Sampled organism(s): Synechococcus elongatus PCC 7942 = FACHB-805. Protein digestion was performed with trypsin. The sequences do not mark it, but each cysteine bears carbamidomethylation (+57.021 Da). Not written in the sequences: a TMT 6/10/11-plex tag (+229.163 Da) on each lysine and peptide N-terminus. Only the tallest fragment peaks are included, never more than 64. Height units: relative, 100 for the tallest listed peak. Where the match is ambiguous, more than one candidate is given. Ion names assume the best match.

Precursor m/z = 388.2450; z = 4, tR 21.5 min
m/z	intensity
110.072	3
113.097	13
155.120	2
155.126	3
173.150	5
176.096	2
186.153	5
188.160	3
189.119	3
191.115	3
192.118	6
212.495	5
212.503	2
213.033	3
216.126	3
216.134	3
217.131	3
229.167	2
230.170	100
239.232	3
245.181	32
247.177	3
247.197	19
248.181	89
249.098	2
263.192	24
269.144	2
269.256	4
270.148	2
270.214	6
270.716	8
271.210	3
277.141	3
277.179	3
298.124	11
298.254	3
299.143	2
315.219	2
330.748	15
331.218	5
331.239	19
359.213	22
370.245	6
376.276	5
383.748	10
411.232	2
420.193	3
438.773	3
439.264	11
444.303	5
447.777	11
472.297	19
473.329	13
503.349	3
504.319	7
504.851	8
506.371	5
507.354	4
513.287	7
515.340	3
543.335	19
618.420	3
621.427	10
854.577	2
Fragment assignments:
  376.276 y(1) +K
  473.329 y(2) +P
  315.219 y(3)++ +R
  383.748 y(4)++ +H
  447.777 y(5)++ +Q
  504.319 y(6)++ +L
  359.213 b(1) +E
  472.297 b(2) +L
  543.335 b(3) +A
  439.264 y(5)-NH3++
  331.218 a(1)
  444.303 a(2)
  515.340 a(3)
  110.072 imm H
  230.170 cleaved tag
Rank 1: ELALQHRPK, 99%
Mass error: +0.2 ppm
Share of listed intensity explained: 39%
Bonds covered: 8 of 8
Source protein: Serine hydroxymethyltransferase (glyA, Q31RK5)
Protein's organism: Synechococcus elongatus
Precursor neutral mass: 1548.951 Da
Order not shown by the fragments: none